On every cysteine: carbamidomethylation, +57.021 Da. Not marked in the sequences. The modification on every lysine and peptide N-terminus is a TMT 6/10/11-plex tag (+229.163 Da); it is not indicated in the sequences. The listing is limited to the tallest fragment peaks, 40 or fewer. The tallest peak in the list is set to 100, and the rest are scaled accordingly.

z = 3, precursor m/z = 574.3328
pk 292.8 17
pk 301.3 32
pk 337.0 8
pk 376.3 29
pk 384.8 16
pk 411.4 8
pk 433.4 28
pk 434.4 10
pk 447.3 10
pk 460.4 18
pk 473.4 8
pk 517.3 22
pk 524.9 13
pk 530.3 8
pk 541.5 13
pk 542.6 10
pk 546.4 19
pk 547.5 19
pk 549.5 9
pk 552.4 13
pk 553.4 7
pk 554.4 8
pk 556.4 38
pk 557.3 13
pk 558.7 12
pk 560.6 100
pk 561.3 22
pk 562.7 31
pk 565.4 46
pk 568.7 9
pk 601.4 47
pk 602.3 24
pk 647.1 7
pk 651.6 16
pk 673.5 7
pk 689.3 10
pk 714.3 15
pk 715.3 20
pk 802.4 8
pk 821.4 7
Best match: QEDAVFEAILK
Match confidence: uncertain
Precursor neutral mass: 1719.977 Da
Marked peaks:
mz,ion
376.3,y1
460.4,b6++
524.9,y7++ or b7++
560.6,y8++ or b8++
802.4,y5

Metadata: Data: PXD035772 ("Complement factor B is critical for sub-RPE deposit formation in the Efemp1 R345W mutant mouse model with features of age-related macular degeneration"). Sample species: Mus musculus. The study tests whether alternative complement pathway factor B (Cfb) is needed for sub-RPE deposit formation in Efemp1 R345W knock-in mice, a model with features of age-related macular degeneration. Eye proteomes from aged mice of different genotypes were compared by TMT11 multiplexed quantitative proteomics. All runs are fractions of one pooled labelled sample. Digestion: trypsin. Fragment spectra were generated by CID and measured on Orbitrap Fusion Lumos. Fragment m/z values are accurate only to about 0.5.